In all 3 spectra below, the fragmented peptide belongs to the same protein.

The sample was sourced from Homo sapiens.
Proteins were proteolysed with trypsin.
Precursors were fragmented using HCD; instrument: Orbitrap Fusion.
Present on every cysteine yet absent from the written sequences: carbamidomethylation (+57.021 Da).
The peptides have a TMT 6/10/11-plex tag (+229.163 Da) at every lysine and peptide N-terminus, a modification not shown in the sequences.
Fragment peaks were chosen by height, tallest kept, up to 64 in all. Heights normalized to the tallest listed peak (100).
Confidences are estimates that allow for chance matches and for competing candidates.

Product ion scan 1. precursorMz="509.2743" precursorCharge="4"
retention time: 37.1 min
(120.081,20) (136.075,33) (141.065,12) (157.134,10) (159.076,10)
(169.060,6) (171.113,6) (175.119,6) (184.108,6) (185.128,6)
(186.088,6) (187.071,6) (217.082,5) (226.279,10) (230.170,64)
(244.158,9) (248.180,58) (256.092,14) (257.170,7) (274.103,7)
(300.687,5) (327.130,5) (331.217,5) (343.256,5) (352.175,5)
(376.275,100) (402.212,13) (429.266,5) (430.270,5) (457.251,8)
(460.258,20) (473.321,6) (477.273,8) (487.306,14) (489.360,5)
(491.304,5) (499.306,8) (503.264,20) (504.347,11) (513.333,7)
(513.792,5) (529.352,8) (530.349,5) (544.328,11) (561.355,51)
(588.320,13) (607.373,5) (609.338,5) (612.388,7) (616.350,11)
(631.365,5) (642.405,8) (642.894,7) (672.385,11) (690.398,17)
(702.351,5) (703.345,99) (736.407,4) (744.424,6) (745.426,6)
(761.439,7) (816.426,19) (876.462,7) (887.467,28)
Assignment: TEQDLALGTDAEGQK - 0.99
Fragment assignments:
ion	m/z
int GT-H2O	141.065
int LA-CO	157.134
int GT	159.076
int LG	171.113
int LA	185.128
int GQ	186.088
int DA	187.071
int TD	217.082
whole tag	230.170
y2-NH3^2	244.158
int GTD-H2O	256.092
int GTD	274.103
b1	331.217
y1	376.275
b2	460.258
y2-NH3	487.306
y3-NH3	544.328
y3	561.355
b3	588.320
y4-H2O	672.385
y4	690.398
b4	703.345
y5	761.439
b5	816.426
y6	876.462
b6	887.467

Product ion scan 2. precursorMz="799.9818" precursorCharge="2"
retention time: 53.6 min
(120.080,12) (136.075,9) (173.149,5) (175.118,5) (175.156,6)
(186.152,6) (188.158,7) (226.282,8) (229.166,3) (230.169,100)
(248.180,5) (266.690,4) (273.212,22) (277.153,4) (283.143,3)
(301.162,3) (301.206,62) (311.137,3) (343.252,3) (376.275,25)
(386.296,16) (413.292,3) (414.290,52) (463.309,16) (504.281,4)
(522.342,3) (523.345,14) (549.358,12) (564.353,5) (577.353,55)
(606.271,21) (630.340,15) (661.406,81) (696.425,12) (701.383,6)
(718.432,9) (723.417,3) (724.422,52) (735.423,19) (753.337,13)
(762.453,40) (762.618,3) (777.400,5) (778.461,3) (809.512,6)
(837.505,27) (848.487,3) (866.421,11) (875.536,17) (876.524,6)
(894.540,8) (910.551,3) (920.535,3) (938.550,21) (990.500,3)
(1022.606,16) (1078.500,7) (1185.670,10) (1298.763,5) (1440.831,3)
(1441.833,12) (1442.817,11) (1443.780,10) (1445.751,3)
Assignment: ALYFITPTSK - 0.99
Fragment assignments:
ion	m/z
immonium F	120.080
immonium Y	136.075
whole tag	230.169
a1	273.212
int LY	277.153
int YF-CO	283.143
b1	301.206
int YF	311.137
y1	376.275
a2	386.296
b2	414.290
y2	463.309
a3	549.358
y3	564.353
b3	577.353
y4	661.406
a4	696.425
b4	724.422
y5	762.453
a5	809.512
b5	837.505
y6	875.536
b6-H2O	920.535
b6	938.550
y7	1022.606
y8	1185.670
y9	1298.763

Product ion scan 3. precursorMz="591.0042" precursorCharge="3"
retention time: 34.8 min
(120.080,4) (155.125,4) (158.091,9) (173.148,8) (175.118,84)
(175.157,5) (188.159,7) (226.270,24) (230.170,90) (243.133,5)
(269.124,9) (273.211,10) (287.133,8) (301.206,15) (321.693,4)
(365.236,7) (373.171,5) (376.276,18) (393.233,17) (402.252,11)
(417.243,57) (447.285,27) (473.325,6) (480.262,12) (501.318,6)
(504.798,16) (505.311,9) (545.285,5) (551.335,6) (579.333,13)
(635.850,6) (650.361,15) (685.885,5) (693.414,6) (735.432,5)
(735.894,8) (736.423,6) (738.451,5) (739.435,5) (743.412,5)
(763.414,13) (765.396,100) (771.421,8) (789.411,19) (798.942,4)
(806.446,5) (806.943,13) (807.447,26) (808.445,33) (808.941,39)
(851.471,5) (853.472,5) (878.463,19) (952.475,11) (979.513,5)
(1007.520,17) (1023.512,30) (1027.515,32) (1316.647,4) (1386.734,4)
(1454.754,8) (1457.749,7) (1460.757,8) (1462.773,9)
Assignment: ATVFDDCKK - 0.99
Fragment assignments:
ion	m/z
immonium F	120.080
whole tag	230.170
a1	273.211
b1	301.206
y1	376.276
b2	402.252
y3^2	447.285
a3	473.325
b3	501.318
y4^2	504.798
y6^2	635.850
y8^2	735.894
b5	763.414

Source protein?
Syntaxin-binding protein 3 (STXBP3, O00186).

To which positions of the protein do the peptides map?
ATVFDDCKK (20-28), ALYFITPTSK (77-86), TEQDLALGTDAEGQK (368-382).

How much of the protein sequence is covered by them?
6%, that is 34 of 592 residues.